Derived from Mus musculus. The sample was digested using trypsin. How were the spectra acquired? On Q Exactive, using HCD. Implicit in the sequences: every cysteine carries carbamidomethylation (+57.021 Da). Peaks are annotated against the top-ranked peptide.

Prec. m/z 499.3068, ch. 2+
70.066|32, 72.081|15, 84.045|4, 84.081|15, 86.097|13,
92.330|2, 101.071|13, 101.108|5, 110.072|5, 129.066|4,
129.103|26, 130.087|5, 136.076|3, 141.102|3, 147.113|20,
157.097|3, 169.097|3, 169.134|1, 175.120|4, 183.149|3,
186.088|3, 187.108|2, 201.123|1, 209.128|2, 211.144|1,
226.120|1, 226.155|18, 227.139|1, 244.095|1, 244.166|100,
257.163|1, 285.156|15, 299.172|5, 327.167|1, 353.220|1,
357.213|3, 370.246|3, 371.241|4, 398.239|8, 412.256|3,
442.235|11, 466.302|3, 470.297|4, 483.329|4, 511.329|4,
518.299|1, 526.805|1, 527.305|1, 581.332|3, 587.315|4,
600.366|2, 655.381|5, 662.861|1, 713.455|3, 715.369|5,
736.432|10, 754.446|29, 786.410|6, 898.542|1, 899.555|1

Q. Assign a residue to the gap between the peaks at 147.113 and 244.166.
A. They sit 97.053 apart, and that matches proline (P) (residue mass 97.053).

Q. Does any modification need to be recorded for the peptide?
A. No modifications to list.

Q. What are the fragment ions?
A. 147.11 = y1 +K; 244.17 = y2 +P; 600.37 = y5 +LKD; 713.46 = y6 +L; 898.54 = y8 +GQ; 157.10 = b2 +VG; 285.16 = b3 +Q; 398.24 = b4 +L; 511.33 = b5 +L; 754.45 = b7 +KD; 130.09 = y1-NH3; 226.16 = y2-H2O; 227.14 = y2-NH3; 412.26 = y7-H2O++; 736.43 = b7-H2O; 129.10 = a2; 257.16 = a3; 370.25 = a4; 483.33 = a5; 186.09 = GQ internal; 299.17 = GQL internal; 357.21 = LKD internal; 470.30 = LLKD internal; 70.07 = immonium P; 72.08 = immonium V; 84.05 = immonium Q-NH3; 84.08 = immonium K-NH3; 86.10 = immonium L/I; 101.07 = immonium Q; 101.11 = immonium K

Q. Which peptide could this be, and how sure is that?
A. VGQLLKDPK
Confidence: near certain

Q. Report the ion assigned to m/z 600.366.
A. m/z 600.366 is labelled y5, which refers to the last 5 residues (LKDPK), charge 1+.

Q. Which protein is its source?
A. ATP synthase peripheral stalk subunit OSCP, mitochondrial (Atp5po, Q9DB20), residues 65 to 73.

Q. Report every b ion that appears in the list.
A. b2, b3, b4, b5 and b7.

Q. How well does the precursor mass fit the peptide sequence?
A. Calculated m/z: 499.3057; error: +2.3 ppm.